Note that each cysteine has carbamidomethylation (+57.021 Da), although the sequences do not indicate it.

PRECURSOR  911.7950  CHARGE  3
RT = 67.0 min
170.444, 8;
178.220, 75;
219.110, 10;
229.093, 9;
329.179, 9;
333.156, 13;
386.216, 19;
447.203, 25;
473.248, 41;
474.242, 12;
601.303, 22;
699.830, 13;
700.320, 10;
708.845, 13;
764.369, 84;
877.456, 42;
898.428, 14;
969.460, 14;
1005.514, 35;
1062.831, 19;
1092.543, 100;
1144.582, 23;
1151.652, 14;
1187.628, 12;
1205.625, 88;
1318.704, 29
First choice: FANNPSQK[+114.0429]TNQAILSQLYQSPNR 0.99
PTMs: a diglycine remnant of ubiquitin on K8
Formula: C117H185N37O39
Intensity explained: 72%
Source protein: ELAV-like protein 2 (ELAVL2, Q12926)
Protein positions: 202-224
Residues the ladder does not order: F1-A2, P5-A12, P21-R23
Ion assignments:
  219.11 b2
  229.09 int NN
  333.16 b3
  386.22 y3
  447.20 b4
  473.25 y4
  601.30 y5
  699.83 b12-NH3++
  764.37 y6
  877.46 y7
  1005.51 y8
  1092.54 y9
  1187.63 y10-H2O
  1205.63 y10
  1318.70 y11

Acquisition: The sample comes from Homo sapiens. Cleaved with trypsin. Spectra from Orbitrap Fusion Lumos, fragmentation method HCD.